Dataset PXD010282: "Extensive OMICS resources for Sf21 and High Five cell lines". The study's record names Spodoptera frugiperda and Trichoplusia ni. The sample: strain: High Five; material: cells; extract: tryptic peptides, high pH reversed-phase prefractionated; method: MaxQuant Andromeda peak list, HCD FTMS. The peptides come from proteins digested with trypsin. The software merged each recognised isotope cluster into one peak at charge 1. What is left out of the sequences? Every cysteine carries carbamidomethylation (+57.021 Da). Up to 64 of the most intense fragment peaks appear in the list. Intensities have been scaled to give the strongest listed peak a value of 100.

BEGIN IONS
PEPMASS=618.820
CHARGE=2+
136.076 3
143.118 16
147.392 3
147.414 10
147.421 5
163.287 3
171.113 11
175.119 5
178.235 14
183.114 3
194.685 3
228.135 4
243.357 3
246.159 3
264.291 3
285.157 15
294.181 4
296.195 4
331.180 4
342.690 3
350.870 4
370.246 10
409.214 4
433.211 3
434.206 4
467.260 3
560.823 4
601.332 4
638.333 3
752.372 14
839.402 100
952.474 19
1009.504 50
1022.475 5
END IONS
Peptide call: GGLGLSNTQYAR
Conf.: 99%
Bond coverage: 8 of 11
Measured neutral mass: 1235.625 Da
Residues whose order the peaks leave open: G1-L3, T8-Q9
Peaks accounted for: 136.076 -> imm. Y, 143.118 -> internal-GL-CO, 171.113 -> internal-GL, 175.119 -> y1, 228.135 -> b3, 246.159 -> y2, 285.157 -> b4, 409.214 -> y3, 467.260 -> b6-H2O, 638.333 -> y5, 752.372 -> y6, 839.402 -> y7, 952.474 -> y8, 1009.504 -> y9